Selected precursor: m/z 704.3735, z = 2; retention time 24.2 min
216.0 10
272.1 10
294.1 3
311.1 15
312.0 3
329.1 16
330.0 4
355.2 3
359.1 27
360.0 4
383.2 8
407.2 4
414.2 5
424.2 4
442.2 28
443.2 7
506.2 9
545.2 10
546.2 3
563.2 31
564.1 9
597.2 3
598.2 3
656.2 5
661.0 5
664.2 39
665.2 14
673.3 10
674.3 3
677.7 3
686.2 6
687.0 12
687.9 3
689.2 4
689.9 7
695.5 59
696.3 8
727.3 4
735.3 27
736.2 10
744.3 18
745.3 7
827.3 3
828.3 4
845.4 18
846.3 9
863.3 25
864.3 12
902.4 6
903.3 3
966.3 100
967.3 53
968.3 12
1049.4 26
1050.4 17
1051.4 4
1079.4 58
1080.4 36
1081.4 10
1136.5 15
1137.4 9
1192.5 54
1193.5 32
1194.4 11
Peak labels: y2 272.1; y3 359.1; y4 506.2; y5 563.2; y6 664.2; y7 735.3; y8 863.3; y9 966.3; y10 1079.4; y11 1192.5; b2 216.0; b3 329.1; b4 442.2; b5 545.2; b6 673.3; b7 744.3; b8 845.4; b9 902.4; b10 1049.4; b11 1136.5; b3-H2O 311.1; b4-H2O 424.2; b6-NH3 656.2; b7-NH3 727.3; b8-H2O 827.3; b8-NH3 828.3; a4 414.2; precursor-H2O(2+) 695.5; y3 iso1 360.0; b4 iso1 443.2; y5 iso1 564.1; y6 iso1 665.2; b6 iso1 674.3; y7 iso1 736.2; b7 iso1 745.3; y8 iso1 864.3; b9 iso1 903.3; y9 iso1 967.3; b10 iso1 1050.4; y10 iso1 1080.4; b11 iso1 1137.4; y11 iso1 1193.5
Proposed sequence: SKLICQATGFSPR - very strong
Modified residues: none | Calculated monoisotopic mass: 1406.7340 Da | Precursor mass error: -1.1 ppm | Measured neutral mass: 1406.732 Da | Residues the ladder does not order: S1-K2, P12-R13

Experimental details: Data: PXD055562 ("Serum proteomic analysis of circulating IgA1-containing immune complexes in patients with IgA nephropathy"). organism=Homo sapiens. The enzyme used for digestion was trypsin. Instrument used: LTQ Orbitrap Velos. Fragment tolerance: 0.5 m/z.